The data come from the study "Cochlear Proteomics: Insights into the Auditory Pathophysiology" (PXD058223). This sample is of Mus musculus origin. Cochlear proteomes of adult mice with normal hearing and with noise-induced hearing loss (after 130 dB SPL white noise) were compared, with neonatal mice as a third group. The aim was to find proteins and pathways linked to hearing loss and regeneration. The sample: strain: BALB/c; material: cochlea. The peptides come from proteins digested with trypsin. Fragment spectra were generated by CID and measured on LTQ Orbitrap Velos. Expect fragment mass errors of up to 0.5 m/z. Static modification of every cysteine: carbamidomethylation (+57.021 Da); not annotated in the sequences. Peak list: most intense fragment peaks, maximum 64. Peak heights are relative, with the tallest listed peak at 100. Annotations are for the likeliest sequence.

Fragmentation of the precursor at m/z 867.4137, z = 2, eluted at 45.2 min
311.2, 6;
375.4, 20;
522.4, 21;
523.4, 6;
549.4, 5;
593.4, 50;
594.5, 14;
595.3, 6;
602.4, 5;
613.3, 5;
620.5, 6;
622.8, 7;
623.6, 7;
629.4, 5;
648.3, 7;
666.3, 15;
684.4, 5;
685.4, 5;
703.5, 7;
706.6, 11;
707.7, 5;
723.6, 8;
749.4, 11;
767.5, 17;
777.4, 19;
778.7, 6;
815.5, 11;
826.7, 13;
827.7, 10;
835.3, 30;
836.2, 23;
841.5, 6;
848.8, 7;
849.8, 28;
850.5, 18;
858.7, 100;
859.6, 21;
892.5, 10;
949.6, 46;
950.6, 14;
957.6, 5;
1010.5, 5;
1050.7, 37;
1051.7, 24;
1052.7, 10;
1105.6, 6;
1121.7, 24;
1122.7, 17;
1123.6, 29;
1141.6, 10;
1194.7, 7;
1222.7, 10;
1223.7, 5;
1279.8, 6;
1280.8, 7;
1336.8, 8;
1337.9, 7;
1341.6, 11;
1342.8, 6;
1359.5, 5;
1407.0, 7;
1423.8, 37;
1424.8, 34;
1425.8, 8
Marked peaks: 311.2 b2, 375.4 y3, 522.4 y4, 523.4 y4 M+1, 593.4 y5, 594.5 y5 M+1, 613.3 b6, 666.3 b7-H2O, 684.4 b7, 703.5 y15-H2O++, 706.6 y6, 707.7 y6 M+1, 777.4 y7, 858.7 p-H2O++, 892.5 y8, 949.6 y9, 950.6 y9 M+1, 957.6 b10, 1010.5 b11-H2O, 1050.7 y10, 1051.7 y10 M+1, 1121.7 y11, 1122.7 y11 M+1, 1123.6 b12-H2O, 1141.6 b12, 1194.7 b13-H2O, 1222.7 y12, 1223.7 y12 M+1, 1279.8 y13, 1336.8 y14, 1337.9 y14 M+1, 1341.6 b14-H2O, 1342.8 b14-H2O M+1, 1423.8 y15, 1424.8 y15 M+1
Best hit: YM[+15.9949]SGGTATGDAIAFTVR [very strong, 99%]
PTMs: oxidation on M2 | Monoisotopic mass: 1732.8090 Da | Precursor mass error: +2.2 ppm | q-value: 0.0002 | Species: Mus musculus | Measured neutral mass: 1732.813 Da | Order taken from the database: Y1-M2, T15-R17